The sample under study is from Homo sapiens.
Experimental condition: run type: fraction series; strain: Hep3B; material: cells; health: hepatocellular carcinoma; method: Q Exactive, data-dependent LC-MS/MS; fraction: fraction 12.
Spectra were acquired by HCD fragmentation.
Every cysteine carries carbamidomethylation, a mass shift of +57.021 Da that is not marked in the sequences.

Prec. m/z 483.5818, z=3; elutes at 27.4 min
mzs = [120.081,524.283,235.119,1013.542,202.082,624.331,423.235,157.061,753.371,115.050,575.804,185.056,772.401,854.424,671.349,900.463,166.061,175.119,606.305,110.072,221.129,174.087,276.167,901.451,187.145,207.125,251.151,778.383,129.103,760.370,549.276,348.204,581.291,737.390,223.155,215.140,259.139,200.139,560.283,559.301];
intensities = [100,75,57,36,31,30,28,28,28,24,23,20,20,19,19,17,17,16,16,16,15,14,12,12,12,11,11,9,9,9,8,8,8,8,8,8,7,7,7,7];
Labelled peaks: immonium F = 120.081, y4 = 524.283, int(PH) = 235.119, y8 = 1013.542, b2 = 202.082, y10²⁺ = 624.331, y3 = 423.235, y9²⁺ = 575.804, b2-NH3 = 185.056, y6 = 772.401, y5 = 671.349, y7 = 900.463, y1 = 175.119, immonium H = 110.072, a2 = 174.087, y2 = 276.167, int(PH-CO) = 207.125, int(HL) = 251.151, b7 = 778.383, b7-H2O = 760.370, b5 = 549.276, int(PHL) = 348.204, int(HL-CO) = 223.155, y2-NH3 = 259.139
Proposed sequence: SNPHLQTFTFTR (near certain, 99%)
Theoretical neutral mass: 1447.7208 Da
Bond coverage: 10 of 11
Taxon: Homo sapiens
Observed mass: 1447.724 Da